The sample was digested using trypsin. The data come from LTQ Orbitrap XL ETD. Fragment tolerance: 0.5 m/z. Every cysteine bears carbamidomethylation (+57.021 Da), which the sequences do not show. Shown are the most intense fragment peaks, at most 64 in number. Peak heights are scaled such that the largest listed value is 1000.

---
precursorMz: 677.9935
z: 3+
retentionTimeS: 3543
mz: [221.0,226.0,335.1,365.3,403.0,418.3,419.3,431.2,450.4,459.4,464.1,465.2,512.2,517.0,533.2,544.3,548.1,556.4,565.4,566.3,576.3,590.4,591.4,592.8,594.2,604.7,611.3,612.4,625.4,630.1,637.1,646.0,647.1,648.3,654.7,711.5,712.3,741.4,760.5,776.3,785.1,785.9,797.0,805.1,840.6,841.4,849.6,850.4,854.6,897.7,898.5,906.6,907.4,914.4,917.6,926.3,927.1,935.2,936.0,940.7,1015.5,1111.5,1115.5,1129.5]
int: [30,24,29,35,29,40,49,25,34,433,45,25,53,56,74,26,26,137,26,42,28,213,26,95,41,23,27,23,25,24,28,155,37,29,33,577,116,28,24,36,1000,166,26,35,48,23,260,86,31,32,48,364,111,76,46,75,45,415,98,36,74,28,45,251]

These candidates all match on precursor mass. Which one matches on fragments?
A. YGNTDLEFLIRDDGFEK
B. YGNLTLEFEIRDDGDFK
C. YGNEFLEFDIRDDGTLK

C (YGNEFLEFDIRDDGTLK). For the b and y ions, the match counts are 8 for A, 6 for B and 19 for C.

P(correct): 99%
Peaks accounted for:
221.0 → b2
335.1 → b3
418.3 → y4
459.4 → y8^2+
464.1 → b4
517.0 → y9^2+
533.2 → y5
590.4 → y10^2+
594.2 → b5-NH3
611.3 → b5
646.0 → y11-H2O^2+
711.5 → y12^2+
785.1 → y13^2+
849.6 → y14^2+
906.6 → y15^2+
917.6 → y8
935.2 → y16^2+
1115.5 → b9